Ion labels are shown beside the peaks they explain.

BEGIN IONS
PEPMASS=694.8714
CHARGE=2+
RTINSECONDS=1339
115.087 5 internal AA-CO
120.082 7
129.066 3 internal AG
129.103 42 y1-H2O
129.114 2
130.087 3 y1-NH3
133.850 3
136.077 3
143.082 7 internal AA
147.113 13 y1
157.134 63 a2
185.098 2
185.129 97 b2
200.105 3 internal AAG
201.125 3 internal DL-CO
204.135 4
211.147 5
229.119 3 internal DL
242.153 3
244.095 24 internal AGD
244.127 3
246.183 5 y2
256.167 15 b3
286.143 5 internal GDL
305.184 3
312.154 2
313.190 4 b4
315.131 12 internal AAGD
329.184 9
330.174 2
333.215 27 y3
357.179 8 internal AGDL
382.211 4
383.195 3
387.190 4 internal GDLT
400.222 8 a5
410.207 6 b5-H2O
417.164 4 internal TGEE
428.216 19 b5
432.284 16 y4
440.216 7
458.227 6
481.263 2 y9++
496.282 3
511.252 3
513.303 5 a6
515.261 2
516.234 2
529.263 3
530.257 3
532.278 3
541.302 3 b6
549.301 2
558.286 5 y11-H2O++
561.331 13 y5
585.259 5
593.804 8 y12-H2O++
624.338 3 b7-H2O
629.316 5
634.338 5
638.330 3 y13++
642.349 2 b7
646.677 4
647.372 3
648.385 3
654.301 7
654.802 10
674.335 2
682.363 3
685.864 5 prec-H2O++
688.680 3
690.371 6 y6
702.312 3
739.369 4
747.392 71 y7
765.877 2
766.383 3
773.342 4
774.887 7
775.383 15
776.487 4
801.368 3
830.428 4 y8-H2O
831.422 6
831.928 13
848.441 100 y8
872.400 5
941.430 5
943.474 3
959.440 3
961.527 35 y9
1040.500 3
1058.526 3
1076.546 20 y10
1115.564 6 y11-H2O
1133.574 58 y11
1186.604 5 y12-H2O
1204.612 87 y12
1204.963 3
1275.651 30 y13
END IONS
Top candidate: IAAGDLTGEEVSVK
Probability: 99%
Formula: C59H101N15O23
Monoisotopic mass: 1387.7195 Da
Precursor mass error: +6.3 ppm
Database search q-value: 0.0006
Protein: Methyl-accepting chemotaxis protein (SAMN02745219_02531, A0A1M6J6X3)
Residues: 34-47
Precursor neutral mass: 1387.728 Da

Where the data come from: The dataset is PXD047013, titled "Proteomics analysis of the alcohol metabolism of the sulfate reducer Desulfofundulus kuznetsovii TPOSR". The sample material stems from Desulfofundulus sp. TPOSR. The sample: strain: TPOSR (DSM 110707); genome: GCF_011393055.1; material: cells; treatment: methanol (20 mM) as electron donor; time: mid-exponential phase. Digested with trypsin. Peptides were fragmented with HCD and the spectra were recorded on Orbitrap Exploris 480.